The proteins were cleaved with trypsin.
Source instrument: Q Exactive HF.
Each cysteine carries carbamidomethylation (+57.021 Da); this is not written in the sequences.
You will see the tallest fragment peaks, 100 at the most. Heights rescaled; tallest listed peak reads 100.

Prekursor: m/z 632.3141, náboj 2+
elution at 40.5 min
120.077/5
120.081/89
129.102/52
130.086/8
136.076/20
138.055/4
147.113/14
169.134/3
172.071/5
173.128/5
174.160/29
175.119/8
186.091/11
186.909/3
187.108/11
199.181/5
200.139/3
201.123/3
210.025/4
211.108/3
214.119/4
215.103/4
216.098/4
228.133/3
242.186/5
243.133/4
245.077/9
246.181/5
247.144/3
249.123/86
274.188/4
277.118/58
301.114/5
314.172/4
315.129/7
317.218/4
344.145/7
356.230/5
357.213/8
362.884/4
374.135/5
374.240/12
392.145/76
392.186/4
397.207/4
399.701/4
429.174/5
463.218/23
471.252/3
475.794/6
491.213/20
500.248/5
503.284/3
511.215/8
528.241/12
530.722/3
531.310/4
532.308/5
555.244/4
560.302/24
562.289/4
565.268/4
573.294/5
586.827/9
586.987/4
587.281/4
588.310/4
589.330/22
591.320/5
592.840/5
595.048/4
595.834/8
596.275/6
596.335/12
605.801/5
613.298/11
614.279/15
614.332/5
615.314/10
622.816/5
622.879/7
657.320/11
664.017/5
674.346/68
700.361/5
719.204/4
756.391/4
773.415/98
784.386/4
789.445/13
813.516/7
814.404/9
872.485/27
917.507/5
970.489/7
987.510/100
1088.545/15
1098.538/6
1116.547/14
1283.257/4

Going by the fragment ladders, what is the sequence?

The precursor m/z of 632.3141 at charge 2+ translates to a neutral mass of 1262.614 Da.

y ladder, read from the C-terminal end, beginning with water plus a proton (19.018):
y1 147.113: +128.095 = K
y2 246.181: +99.068 = V
y3 374.240: +128.059 = Q
y4 503.284: +129.044 = E
y5 560.302: +57.018 = G
y6 674.346: +114.044 = N
y7 773.415: +99.069 = V
y8 872.485: +99.070 = V
y9 987.510: +115.025 = D
y10 1116.547: +129.037 = E
Between the last y ion and the whole peptide (MH+): 147.07 = F

b series, reading in from the N-terminus, initial value a proton (1.007):
b2 277.118: +276.111 = maybe E + F; order not shown
b3 392.145: +115.027 = D
b4 491.213: +99.068 = V

The peptide assignment is FEDVVNGEQVK, for which the calculated mass is 1262.614 Da.

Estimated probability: 0.99
Marked peaks:
120.081  immonium F
129.102  y1-H2O
130.086  y1-NH3
147.113  y1
172.071  NG internal
187.108  DV-CO internal
200.139  QV-CO internal
214.119  VN internal
215.103  DV internal
228.133  QV internal
245.077  ED internal
246.181  y2
249.123  a2
277.118  b2
301.114  NGE internal
314.172  DVV internal
315.129  GEQ internal
344.145  EDV internal
356.230  y3-H2O
357.213  y3-NH3
374.135  b3-H2O
374.240  y3
392.145  b3
429.174  NGEQ internal
463.218  a4
491.213  b4
503.284  y4
560.302  y5
657.320  y6-NH3
674.346  y6
756.391  y7-NH3
773.415  y7
872.485  y8
970.489  y9-NH3
987.510  y9
1098.538  y10-H2O
1116.547  y10